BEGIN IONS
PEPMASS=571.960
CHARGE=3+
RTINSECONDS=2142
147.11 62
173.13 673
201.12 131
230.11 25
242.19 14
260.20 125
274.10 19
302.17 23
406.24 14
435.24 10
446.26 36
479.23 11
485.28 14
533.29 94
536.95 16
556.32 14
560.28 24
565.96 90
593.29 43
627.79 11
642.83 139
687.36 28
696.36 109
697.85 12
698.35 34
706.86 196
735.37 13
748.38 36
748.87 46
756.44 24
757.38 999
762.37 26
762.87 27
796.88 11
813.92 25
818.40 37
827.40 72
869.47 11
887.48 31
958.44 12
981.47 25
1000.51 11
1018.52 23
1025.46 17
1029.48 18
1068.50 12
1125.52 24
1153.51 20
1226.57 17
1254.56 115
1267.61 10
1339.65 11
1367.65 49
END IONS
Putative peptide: SLTQVRAMMYSGELK
Estimated probability: 99%
Mods: none | Formula: C73H124N20O23S2 | Matched intensity: 86% | Bond coverage: 13 of 14 | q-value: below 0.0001 | Neutral mass: 1712.858 Da | Residues the ladder does not order: G12-E13
What each peak is: y1 = 147.11, y2 = 260.20, y4 = 446.26, y5 = 533.29, y6 = 696.36, y7 = 827.40, y8 = 958.44, y9 = 1029.48, y10^2+ = 593.29, y11^2+ = 642.83, y12^2+ = 706.86, y13^2+ = 757.38, y14^2+ = 813.92, b2 = 201.12, b3 = 302.17, b7 = 756.44, b8 = 887.48, b9 = 1018.52, y2-H2O = 242.19, y11-NH3 = 1267.61, y12-H2O^2+ = 697.85, y12-NH3^2+ = 698.35, y13-H2O^2+ = 748.38, y13-NH3^2+ = 748.87, b8-H2O = 869.47, b8-H2O^2+ = 435.24, b9-H2O = 1000.51, a2 = 173.13, precursor-H2O^3+ = 565.96, internal TQ = 230.11, internal SGE = 274.10, internal TQVR = 485.28

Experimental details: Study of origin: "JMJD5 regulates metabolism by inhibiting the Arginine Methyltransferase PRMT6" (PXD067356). Organisms in this study: Homo sapiens and Mus musculus. Experimental condition: genotype: JMJD5 catalytically dead mutant. Protein cleavage by trypsin. Instrument = Orbitrap Fusion Lumos; fragmentation = HCD.